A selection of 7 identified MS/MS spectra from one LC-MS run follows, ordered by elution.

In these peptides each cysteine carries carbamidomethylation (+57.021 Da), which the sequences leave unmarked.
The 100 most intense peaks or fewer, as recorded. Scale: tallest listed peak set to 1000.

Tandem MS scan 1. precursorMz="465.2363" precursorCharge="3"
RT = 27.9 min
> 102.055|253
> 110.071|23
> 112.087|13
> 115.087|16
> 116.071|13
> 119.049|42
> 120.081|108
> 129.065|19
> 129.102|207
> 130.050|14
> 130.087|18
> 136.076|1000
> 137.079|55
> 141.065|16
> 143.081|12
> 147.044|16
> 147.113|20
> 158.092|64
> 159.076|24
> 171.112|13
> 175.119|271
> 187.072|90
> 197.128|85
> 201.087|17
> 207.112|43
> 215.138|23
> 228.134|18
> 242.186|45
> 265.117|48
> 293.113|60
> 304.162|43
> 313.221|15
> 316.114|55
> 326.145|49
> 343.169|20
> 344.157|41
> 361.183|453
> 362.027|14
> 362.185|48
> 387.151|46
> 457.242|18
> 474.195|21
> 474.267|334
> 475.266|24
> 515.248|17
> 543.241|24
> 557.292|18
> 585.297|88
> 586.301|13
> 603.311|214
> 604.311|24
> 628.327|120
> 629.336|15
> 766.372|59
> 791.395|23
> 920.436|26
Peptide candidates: {"LKADEAYEIGER": "high, 98%"}
Elemental formula: C60H96N16O22
Calculated monoisotopic mass: 1392.6885 Da
Bonds covered: 9 of 11
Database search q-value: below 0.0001
Assigned peaks:
175.119,y1
304.162,y2
361.183,y3
474.267,y4
603.311,y5
766.372,y6
242.186,b2
313.221,b3
557.292,b5
628.327,b6
791.395,b7
920.436,b8
158.092,y1-NH3
343.169,y3-H2O
344.157,y3-NH3
457.242,y4-NH3
585.297,y5-H2O
159.076,internal AD-CO
171.112,internal IG
187.072,internal AD
201.087,internal EA
265.117,internal YE-CO
293.113,internal YE
316.114,internal ADE
387.151,internal ADEA
102.055,E immonium
112.087,R-NH3 immonium
136.076,Y immonium
137.079,Y immonium M+1
362.185,y3 M+1
475.266,y4 M+1
586.301,y5-H2O M+1
604.311,y5 M+1
629.336,b6 M+1

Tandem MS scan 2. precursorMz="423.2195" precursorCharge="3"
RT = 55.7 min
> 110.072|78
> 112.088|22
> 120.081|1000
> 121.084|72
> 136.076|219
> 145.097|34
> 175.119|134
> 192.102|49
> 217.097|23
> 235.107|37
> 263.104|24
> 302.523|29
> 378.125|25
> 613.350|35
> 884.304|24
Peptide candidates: {"FDDFIALRDR": "fairly high, 90%"}
Elemental formula: C57H86N16O17
Calculated monoisotopic mass: 1266.6357 Da
Bonds covered: 3 of 9
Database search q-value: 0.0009
Assigned peaks:
175.119,y1
263.104,b2
378.125,b3
613.350,y5-NH3
235.107,a2
112.088,R-NH3 immonium
120.081,F immonium
121.084,F immonium M+1

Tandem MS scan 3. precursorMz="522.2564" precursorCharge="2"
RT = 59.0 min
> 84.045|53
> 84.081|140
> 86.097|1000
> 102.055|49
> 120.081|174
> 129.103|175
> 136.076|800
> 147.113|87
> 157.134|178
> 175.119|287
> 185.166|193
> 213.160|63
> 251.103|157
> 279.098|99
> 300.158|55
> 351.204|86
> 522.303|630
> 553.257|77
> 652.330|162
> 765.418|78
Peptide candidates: {"YDIVSDFGK": "high, 99%"}
Elemental formula: C48H70N10O16
Calculated monoisotopic mass: 1042.4971 Da
Bonds covered: 5 of 8
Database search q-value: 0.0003
Assigned peaks:
147.113,y1
351.204,y3
553.257,y5
652.330,y6
765.418,y7
279.098,b2
129.103,y1-H2O
251.103,a2
185.166,internal IV-CO
213.160,internal IV
84.081,K-NH3 immonium
86.097,L/I immonium
120.081,F immonium
136.076,Y immonium

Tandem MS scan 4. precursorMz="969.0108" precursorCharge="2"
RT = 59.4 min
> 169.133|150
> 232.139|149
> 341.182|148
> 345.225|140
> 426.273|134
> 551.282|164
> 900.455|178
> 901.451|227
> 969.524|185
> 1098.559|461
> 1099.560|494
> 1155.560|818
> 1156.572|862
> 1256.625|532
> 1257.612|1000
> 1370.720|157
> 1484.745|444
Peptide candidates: {"ISGPVNLTGPTPASANDIGR": "fairly high, 90%"}
Elemental formula: C82H137N25O29
Calculated monoisotopic mass: 1936.0014 Da
Bonds covered: 5 of 19
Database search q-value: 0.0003
Assigned peaks:
232.139,y2
345.225,y3
900.455,y9
1098.559,y11
1256.625,y13
551.282,b6-NH3
341.182,internal SGPV
1099.560,y11 M+1

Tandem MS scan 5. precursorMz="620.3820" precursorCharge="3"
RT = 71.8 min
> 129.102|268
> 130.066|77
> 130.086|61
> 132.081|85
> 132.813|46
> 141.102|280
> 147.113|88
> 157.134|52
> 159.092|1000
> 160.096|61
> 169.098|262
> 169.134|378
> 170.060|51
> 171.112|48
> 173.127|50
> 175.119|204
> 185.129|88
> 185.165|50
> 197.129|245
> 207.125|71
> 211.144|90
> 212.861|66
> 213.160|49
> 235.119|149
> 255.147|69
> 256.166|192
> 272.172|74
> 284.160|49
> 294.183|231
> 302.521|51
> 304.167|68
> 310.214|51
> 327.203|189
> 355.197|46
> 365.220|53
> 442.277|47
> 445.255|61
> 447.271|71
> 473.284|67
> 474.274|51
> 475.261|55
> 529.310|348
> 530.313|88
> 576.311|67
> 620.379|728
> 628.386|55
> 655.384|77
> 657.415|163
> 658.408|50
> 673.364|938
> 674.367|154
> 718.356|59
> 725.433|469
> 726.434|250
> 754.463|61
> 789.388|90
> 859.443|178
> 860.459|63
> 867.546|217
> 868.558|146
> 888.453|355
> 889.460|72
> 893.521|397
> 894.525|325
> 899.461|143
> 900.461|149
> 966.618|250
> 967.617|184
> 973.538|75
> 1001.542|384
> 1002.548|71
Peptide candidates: {"VLPHPLPLVPAPVSAVPR": "high, 99%"}
Elemental formula: C89H147N23O20
Calculated monoisotopic mass: 1858.1193 Da
Bonds covered: 14 of 17
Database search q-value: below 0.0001
Assigned peaks:
175.119,y1
272.172,y2
442.277,y4
529.310,y5
628.386,y6
725.433,y7
893.521,y9
658.408,y13++
213.160,b2
310.214,b3
447.271,b4
657.415,b6
754.463,b7
867.546,b8
966.618,b9
255.147,y2-NH3
185.165,a2
620.379,p+++
284.160,internal PVS
355.197,internal APVS
365.220,internal VPAP
445.255,internal LPHP
530.313,y5 M+1
726.434,y7 M+1
894.525,y9 M+1
967.617,b9 M+1
Probable second peptide in the scan: LADRFDAVIWPTATQR (3+), giving b2 185.129, y4 475.261, y5 576.311, y6 673.364, b6 718.356, b7 789.388, y7 859.443, b8 888.453, b9 1001.542

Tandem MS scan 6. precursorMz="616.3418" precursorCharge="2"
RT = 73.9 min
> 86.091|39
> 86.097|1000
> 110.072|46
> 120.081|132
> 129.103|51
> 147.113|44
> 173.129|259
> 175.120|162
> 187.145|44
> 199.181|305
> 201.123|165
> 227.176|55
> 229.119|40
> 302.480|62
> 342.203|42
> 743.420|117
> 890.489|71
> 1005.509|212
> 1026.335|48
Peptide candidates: {"ILDFGQNLVGR": "fairly high, 90%"}
Elemental formula: C55H90N16O16
Calculated monoisotopic mass: 1230.6721 Da
Bonds covered: 4 of 10
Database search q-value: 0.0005
Assigned peaks:
175.120,y1
743.420,y7
890.489,y8
1005.509,y9
227.176,b2
342.203,b3
199.181,a2
201.123,internal LD-CO
229.119,internal LD
86.097,L/I immonium
120.081,F immonium

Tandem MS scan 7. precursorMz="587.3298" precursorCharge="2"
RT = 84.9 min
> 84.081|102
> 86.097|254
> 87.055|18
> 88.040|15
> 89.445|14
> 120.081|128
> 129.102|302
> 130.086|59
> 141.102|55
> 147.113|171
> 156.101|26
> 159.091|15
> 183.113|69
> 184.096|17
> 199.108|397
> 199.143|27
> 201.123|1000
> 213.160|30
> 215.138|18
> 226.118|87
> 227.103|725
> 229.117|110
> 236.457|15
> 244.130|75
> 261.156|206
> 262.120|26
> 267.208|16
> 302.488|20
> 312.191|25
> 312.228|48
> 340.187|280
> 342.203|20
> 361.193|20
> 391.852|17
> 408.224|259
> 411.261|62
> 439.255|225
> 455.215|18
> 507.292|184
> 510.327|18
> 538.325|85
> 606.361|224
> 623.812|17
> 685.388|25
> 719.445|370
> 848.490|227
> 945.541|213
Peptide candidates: {"DLPEIVVFNK": "high, 99%"}
Elemental formula: C55H88N12O16
Calculated monoisotopic mass: 1172.6441 Da
Bonds covered: 8 of 9
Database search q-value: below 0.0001
Assigned peaks:
147.113,y1
261.156,y2
408.224,y3
507.292,y4
606.361,y5
719.445,y6
848.490,y7
945.541,y8
229.117,b2
455.215,b4
129.102,y1-H2O
130.086,y1-NH3
244.130,y2-NH3
88.040,a1
201.123,a2
199.108,internal PE-CO
199.143,internal VV
213.160,internal IV
227.103,internal PE
262.120,internal FN
312.228,internal IVV
340.187,internal LPE
342.203,internal EIV
439.255,internal PEIV
538.325,internal PEIVV
685.388,internal PEIVVF
84.081,K-NH3 immonium
86.097,L/I immonium
87.055,N immonium
120.081,F immonium

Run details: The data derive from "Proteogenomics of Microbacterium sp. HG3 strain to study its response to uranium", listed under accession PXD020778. This sample is of Microbacterium sp. origin. Experimental condition: strain: HG3. The enzyme used for digestion was trypsin. What were the spectra measured on? Q Exactive HF.